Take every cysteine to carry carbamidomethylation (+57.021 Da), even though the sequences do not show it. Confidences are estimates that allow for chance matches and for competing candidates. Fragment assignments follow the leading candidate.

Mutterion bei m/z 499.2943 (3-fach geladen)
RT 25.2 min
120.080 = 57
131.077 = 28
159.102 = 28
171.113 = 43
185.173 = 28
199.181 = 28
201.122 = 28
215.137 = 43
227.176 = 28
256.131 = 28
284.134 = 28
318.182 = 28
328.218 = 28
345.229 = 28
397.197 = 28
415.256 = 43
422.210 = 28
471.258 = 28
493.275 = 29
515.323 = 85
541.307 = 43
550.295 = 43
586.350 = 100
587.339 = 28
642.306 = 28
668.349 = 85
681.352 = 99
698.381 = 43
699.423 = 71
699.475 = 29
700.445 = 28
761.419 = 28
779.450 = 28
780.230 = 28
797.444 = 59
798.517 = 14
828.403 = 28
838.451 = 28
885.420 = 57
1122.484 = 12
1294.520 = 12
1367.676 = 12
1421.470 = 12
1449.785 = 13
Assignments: {"y5": 515.32, "y6": 586.35, "y8": 798.52, "y11^2": 541.31, "b4": 415.26, "b7": 698.38, "b8": 797.44, "y4-NH3^2": 201.12, "internal PGT": 256.13}
Candidates, best first:
  STILPGEVIAPGTLK 0.90
Formula: C68H118N16O21 | Monoisotopic mass: 1494.8657 Da | Intensity explained: 27% | Backbone bonds with an ion: 5 of 14 | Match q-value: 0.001

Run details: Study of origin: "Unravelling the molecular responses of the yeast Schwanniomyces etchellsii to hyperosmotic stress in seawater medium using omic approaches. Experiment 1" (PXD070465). Protein cleavage by trypsin. The instrument used was TripleTOF 6600+.